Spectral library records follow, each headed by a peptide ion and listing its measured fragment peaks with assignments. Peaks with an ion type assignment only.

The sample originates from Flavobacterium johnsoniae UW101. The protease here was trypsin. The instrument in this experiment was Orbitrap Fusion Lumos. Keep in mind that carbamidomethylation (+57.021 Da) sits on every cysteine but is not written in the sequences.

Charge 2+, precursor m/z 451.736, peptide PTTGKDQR
112.086[1] immonium R-NH3
157.107[1] y1-H2O
171.112[31] a2
175.107[3] int TT-CO
175.118[9] y1
181.096[11] b2-H2O
185.091[3] int TT-H2O
186.123[4] int GK
199.107[12] b2
203.102[2] int TT
244.128[1] int KD
273.652[2] y4²⁺
282.144[6] b3-H2O
285.166[4] y2-H2O
286.150[7] y2-NH3
287.170[2] int TGK
301.149[2] int GKD
302.163[4] y5²⁺
303.176[100] y2
343.681[7] y6-H2O²⁺
352.686[7] y6²⁺
394.205[2] y7-H2O²⁺
401.177[2] y3-NH3
402.197[4] int TGKD
403.209[7] y7²⁺
418.203[8] y3
442.730[1] prec-H2O²⁺
546.297[4] y4
582.285[5] b6-H2O
586.291[2] y5-NH3
600.295[5] b6
603.318[28] y5
686.354[3] y6-H2O
687.341[4] y6-NH3
704.364[60] y6
787.400[4] y7-H2O
788.392[4] y7-NH3
805.411[46] y7
Estimated confidence: very strong, 99%

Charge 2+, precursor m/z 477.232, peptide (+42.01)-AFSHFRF
110.070[13] immonium H
120.080[38] immonium F
197.102[3] int SH-CO
207.111[3] int FS-CO
225.097[15] int SH
233.127[45] a2
235.106[1] int FS
243.112[8] b4²⁺
261.122[6] b2
303.659[20] y4²⁺
305.159[3] y2-NH3
322.186[14] y2
338.169[3] y5-H2O²⁺
347.175[16] y5²⁺
354.154[2] int FSH-H2O
372.165[7] int FSH
385.688[3] b6-H2O²⁺
394.692[2] b6²⁺
420.710[3] y6²⁺
452.226[4] y3-NH3
467.198[1] b4-H2O
468.227[2] prec-H2O²⁺
469.253[29] y3
528.264[7] int SHFR
589.285[3] y4-NH3
606.312[26] y4
675.331[7] y5-H2O
676.320[6] y5-NH3
693.343[100] y5
822.398[3] y6-H2O
823.390[2] y6-NH3
840.410[22] y6
Estimated confidence: strong, 85%

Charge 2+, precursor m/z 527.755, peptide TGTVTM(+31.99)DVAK
129.101[11] y1-H2O
130.085[5] y1-NH3
131.081[10] a2
147.112[9] y1
159.076[21] b2
201.122[6] y2-NH3
215.102[2] int DV
218.149[11] y2
232.128[3] a3
242.113[17] b3-H2O
260.123[15] b3
265.084[3] int TM(+31.99)
279.064[2] int M(+31.99)D
317.217[10] y3
341.181[6] b4-H2O
378.132[2] int M(+31.99)DV
380.111[12] int TM(+31.99)D
432.244[5] y4
439.716[17] y8-H2O²⁺
468.227[15] y9-H2O²⁺
479.179[11] int VTM(+31.99)D
518.750[5] prec-H2O²⁺
578.247[2] y5-NH3
595.273[12] y5
678.310[2] y6-H2O
696.320[100] y6
720.284[3] b7-H2O
777.378[2] y7-H2O
795.388[37] y7
878.425[2] y8-H2O
896.435[17] y8
935.445[4] y9-H2O
953.456[12] y9
Estimated confidence: strong, 90%

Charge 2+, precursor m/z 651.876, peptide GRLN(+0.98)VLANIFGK
120.080[41] immonium F
129.101[27] y1-H2O
130.085[9] y1-NH3
147.112[17] y1
186.123[11] y2-H2O
187.106[4] y2-NH3
204.133[48] y2
351.201[34] y3
442.238[15] b4
541.307[14] b5
654.391[26] b6
725.427[35] b7
811.472[9] a8
839.469[100] b8
924.557[51] a9
952.552[34] b9
1071.625[19] a10
1099.618[19] b10
1156.633[12] b11
Estimated confidence: strong, 90%